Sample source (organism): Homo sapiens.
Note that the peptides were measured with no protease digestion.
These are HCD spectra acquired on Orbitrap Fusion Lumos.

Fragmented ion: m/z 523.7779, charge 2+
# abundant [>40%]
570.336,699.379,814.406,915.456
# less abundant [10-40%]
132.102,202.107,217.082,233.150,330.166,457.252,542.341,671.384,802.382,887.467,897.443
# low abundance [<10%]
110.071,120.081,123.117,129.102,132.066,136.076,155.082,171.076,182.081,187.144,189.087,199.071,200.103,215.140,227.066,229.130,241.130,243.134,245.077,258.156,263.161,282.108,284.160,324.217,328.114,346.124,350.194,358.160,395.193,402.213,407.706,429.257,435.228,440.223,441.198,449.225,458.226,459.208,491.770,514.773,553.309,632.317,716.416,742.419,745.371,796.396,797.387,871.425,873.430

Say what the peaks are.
{"814.406": "b7", "699.379": "b6", "915.456": "b8", "570.336": "b5", "457.252": "b4", "132.102": "y1", "233.150": "y2", "542.341": "a5", "897.443": "b8-H2O", "217.082": "int. DT", "330.166": "y3-H2O", "671.384": "a6", "189.087": "int. DT-CO", "458.226": "b8^2", "514.773": "precursor-H2O^2", "215.140": "y2-H2O", "328.114": "int. EDT-H2O", "241.130": "b2-NH3", "258.156": "b2", "243.134": "int. IE", "245.077": "int. ED", "227.066": "int. ED-H2O", "358.160": "int. IED", "199.071": "int. DT-H2O", "796.396": "b7-H2O", "407.706": "b7^2", "459.208": "y4-H2O", "350.194": "b6^2", "429.257": "a4", "229.130": "b4^2", "440.223": "b4-NH3", "553.309": "b5-NH3", "449.225": "b8-H2O^2", "346.124": "int. EDT", "797.387": "b7-NH3", "200.103": "int. AQ"}

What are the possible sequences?
TRAQIEDTL (98%)

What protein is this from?
Coiled-coil domain-containing protein 124 (CCDC124, Q96CT7), residues 96 to 104.